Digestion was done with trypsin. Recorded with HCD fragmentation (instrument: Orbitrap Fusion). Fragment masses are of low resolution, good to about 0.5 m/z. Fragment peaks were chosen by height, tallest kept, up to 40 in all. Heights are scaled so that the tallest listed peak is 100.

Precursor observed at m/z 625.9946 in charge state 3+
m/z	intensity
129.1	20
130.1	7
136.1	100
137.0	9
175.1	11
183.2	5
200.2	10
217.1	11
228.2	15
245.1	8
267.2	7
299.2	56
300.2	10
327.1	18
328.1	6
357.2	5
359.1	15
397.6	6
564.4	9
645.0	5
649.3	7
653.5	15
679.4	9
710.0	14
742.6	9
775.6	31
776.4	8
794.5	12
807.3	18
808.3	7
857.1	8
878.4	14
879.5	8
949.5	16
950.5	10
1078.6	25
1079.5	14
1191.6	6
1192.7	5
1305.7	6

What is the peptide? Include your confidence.
- YYMLNIEAAKDLLYR (99%)

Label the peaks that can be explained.
136.1 -> imm. Y; 175.1 -> y1+; 299.2 -> a2+; 327.1 -> b2+; 564.4 -> y4+; 653.5 -> y11++; 679.4 -> y5+; 710.0 -> y12++; 775.6 -> y13++; 857.1 -> y14++; 878.4 -> y7+; 879.5 -> y7+ 13C; 949.5 -> y8+; 950.5 -> y8+ 13C; 1078.6 -> y9+; 1079.5 -> y9+ 13C; 1191.6 -> y10+; 1192.7 -> y10+ 13C; 1305.7 -> y11+